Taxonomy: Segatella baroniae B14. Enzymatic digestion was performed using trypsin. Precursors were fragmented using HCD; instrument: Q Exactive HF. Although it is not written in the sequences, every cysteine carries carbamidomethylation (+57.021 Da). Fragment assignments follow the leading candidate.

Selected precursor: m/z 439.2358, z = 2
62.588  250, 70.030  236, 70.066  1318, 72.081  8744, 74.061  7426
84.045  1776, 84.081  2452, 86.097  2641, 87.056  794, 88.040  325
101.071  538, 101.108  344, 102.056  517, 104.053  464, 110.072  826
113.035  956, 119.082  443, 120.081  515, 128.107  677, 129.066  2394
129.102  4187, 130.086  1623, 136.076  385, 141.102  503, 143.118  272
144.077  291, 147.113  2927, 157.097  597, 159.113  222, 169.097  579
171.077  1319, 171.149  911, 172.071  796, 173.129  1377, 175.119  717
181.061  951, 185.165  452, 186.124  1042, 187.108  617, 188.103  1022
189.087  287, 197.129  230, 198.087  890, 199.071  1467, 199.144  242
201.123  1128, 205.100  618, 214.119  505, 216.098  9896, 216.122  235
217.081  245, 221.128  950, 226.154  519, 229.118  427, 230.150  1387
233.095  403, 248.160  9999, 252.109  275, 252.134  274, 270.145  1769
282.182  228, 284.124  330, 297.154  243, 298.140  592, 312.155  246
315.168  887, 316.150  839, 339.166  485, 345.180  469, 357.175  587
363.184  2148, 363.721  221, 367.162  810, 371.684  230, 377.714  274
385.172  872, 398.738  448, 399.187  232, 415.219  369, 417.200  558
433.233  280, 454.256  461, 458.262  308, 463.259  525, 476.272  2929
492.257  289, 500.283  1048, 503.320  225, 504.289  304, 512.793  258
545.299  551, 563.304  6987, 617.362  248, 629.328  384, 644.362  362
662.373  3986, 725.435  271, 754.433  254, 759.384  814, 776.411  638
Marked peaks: 248.160 = y2 | 216.098 = b2 | 72.081 = V immonium | 74.061 = a1 | 563.304 = y5 | 129.102 = y1-H2O | 662.373 = y6 | 476.272 = y4 | 147.113 = y1 | 86.097 = L/I immonium | 84.081 = K-NH3 immonium | 363.184 = y3 | 130.086 = y1-NH3 | 199.071 = b2-NH3 | 230.150 = y2-H2O | 173.129 = int. SL-CO | 201.123 = int. SL | 186.124 = int. NV-CO | 188.103 = a2 | 198.087 = b2-H2O | 315.168 = b3 | 385.172 = b4-NH3 | 316.150 = int. SLD | 759.384 = y7-NH3 | 87.056 = N immonium | 776.411 = y7 | 187.108 = int. VS | 298.140 = b3-NH3 | 169.097 = int. VS-H2O | 417.200 = int. SLDT | 545.299 = y5-H2O | 214.119 = int. NV | 345.180 = y3-H2O | 229.118 = int. LD | 415.219 = int. VSLD | 644.362 = y6-H2O | 101.108 = K immonium | 88.040 = D immonium | 458.262 = y4-H2O | 189.087 = int. DT-CO | 217.081 = int. DT | 297.154 = b3-H2O | 159.113 = int. VS-CO
Possible sequences: {"TNVSLDTK": "99%"}
Modified residues: none
Calculated mass: 876.4553 Da
Mass error: +2.0 ppm
Share of listed intensity explained: 73%
Cleavages seen: 7 of 7
Order not fixed by the main ion series: none